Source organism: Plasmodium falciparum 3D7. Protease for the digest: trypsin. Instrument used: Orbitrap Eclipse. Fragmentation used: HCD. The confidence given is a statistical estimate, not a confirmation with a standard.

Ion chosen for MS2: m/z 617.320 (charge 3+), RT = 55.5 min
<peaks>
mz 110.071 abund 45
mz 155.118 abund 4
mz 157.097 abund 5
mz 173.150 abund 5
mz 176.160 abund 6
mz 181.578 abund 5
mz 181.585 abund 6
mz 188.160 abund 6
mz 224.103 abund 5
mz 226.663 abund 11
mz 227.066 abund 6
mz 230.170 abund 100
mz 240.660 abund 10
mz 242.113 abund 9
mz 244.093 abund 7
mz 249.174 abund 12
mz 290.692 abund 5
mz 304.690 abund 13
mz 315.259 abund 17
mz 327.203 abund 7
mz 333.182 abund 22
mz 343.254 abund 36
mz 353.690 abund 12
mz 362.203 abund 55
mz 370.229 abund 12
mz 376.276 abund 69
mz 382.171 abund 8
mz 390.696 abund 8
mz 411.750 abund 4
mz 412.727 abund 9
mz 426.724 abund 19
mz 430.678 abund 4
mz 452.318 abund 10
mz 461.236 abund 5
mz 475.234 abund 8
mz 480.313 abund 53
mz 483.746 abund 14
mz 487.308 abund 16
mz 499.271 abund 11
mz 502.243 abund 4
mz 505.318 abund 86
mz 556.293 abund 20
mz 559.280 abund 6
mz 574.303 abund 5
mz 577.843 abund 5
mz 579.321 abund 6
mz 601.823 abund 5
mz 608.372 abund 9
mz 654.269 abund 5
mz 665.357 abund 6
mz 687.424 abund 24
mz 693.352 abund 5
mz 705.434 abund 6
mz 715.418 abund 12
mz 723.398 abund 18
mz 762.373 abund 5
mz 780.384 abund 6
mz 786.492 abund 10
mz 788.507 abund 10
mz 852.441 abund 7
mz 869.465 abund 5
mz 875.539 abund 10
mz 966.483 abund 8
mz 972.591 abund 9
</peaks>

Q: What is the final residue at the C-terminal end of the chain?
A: Lysine, symbol K.

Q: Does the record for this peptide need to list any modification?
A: Modified: yes (a TMT 6/10/11-plex tag on the N-terminus, phosphorylation on S8 and a TMT 6/10/11-plex tag on K11).

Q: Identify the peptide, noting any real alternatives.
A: (tmt)-IHQDENVS(ph)IEK(tmt)
Probability: 99%

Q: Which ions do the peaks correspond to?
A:
- imm. H, 110.071
- intact tag, 230.170
- b2(2+), 240.660
- QD internal, 244.093
- b3(2+), 304.690
- a1, 315.259
- b1, 343.254
- b4-17(2+), 353.690
- b4(2+), 362.203
- y1, 376.276
- b5(2+), 426.724
- a2, 452.318
- b6-17(2+), 475.234
- b2, 480.313
- b6(2+), 483.746
- y2-18, 487.308
- y2, 505.318
- b3, 608.372
- y4-98, 687.424
- b4, 723.398
- y5-98, 786.492
- b5, 852.441
- b6, 966.483

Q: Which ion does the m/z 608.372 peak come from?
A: At m/z 608.372: b3, corresponding to the first 3 residues (IHQ), charge 1+.

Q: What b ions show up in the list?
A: b1, b2, b3, b4, b5 and b6.

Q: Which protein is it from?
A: Basal complex transmembrane protein 2 (PF3D7_0704100, C0H4K4), residues 927 to 937.